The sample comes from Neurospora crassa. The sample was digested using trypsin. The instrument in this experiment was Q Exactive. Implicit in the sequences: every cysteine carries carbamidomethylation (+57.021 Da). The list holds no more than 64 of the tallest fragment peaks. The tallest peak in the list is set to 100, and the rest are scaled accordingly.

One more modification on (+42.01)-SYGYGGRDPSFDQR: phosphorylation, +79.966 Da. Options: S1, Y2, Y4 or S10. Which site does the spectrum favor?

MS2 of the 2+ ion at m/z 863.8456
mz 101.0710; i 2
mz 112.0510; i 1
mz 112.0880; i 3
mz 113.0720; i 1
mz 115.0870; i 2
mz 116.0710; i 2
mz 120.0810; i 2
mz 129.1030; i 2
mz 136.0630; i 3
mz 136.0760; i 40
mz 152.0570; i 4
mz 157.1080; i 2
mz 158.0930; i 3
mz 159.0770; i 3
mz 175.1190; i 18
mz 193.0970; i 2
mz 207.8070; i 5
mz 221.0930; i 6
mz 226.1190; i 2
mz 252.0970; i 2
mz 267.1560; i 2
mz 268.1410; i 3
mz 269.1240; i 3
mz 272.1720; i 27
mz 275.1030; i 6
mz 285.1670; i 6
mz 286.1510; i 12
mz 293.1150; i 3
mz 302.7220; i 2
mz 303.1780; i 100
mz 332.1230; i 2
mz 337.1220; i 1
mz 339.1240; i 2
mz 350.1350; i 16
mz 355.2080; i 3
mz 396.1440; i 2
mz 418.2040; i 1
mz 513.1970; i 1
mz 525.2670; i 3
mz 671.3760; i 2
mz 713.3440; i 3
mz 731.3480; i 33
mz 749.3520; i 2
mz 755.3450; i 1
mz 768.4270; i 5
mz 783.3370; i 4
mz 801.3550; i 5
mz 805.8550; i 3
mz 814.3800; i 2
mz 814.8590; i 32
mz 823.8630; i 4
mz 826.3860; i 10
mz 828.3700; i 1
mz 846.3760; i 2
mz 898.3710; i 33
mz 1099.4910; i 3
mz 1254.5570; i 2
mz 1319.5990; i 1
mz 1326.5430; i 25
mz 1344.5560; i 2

Agreement with b4 at 513.1970, b7 at 783.3370 and b8 at 898.3710 is found for S10 but not for Y4. Putting the modification on S10 matches b3 at 350.1350, b7 at 783.3370 and b8 at 898.3710; putting it on Y2 does not. b3 at 350.1350, b7 at 783.3370 and b8 at 898.3710 can be matched with the modification on S10, but not with it on S1. (+42.01)-SYGYGGRDPS(+79.97)FDQR, modified at S10.

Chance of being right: 99%
Assigned peaks: y2 = 303.1780 | Imm-Y = 136.0760 | y6-H3PO4 = 731.3480 | b8 = 898.3710 | precursor-H3PO4++ = 814.8590 | b12-H3PO4 = 1326.5430 | y1 = 175.1190 | b3 = 350.1350 | y2-NH3 = 286.1510 | b2-H2O = 275.1030 | int YG = 221.0930 | y2-H2O = 285.1670 | b7 = 783.3370 | Imm-R-NH3 = 112.0880 | b2 = 293.1150 | y1-NH3 = 158.0930 | int YG-CO = 193.0970 | y1-H2O = 157.1080 | y7-H3PO4 = 846.3760 | Imm-F = 120.0810 | Imm-Q = 101.0710 | b3-H2O = 332.1230 | b4 = 513.1970 | y3 = 418.2040 | a7 = 755.3450